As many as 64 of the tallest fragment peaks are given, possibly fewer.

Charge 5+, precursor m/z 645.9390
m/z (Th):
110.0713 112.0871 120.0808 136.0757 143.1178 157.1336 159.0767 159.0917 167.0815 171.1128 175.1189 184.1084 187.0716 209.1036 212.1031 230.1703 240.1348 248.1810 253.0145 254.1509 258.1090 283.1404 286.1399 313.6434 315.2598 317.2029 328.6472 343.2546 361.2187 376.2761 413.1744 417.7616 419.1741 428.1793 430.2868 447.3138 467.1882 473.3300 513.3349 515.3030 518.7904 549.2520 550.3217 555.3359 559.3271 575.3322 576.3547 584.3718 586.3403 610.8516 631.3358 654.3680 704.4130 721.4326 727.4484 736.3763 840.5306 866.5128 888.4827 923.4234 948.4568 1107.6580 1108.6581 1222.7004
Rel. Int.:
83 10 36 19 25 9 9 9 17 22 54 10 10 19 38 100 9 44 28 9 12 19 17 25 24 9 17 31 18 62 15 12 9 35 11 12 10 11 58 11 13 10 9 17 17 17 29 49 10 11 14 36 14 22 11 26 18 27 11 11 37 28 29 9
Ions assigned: 110.0713 -> immonium H | 143.1178 -> a2 | 171.1128 -> b2 | 230.1703 -> cleaved tag | 258.1090 -> ADA internal | 283.1404 -> PNA internal | 286.1399 -> b3 | 361.2187 -> y4^2 | 376.2761 -> y1 | 417.7616 -> y5^2 | 467.1882 -> HVDD internal | 513.3349 -> y2 | 518.7904 -> y7^2 | 575.3322 -> y8^2 | 584.3718 -> y3 | 610.8516 -> y9^2 | 654.3680 -> y10^2 | 721.4326 -> y4
Candidates, best first: {"VADALTNAVAHVDDMPNALSALSDLHAHK[+229.1629]": 0.90}
Molecular formula: C136[13C]4H226N39[15N]O45S; Calculated monoisotopic mass: 3224.6451 Da; Backbone bonds with an ion: 11 of 28; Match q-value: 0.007; Source protein: Hemoglobin subunit alpha (HBA1, P69905); Position in protein: 63-91; Organism: Homo sapiens; Order not shown by the fragments: V1-A2, A4-L19, S23-D24

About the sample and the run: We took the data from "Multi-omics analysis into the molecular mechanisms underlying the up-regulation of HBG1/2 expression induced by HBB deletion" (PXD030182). The biological material was derived from Homo sapiens. Sample conditions: strain: HUDEP2; material: cells; mixed conditions: wild type and HBB knockout. The proteins had been digested by trypsin. Mass spectrometer: LTQ Orbitrap. Fragmentation method: HCD.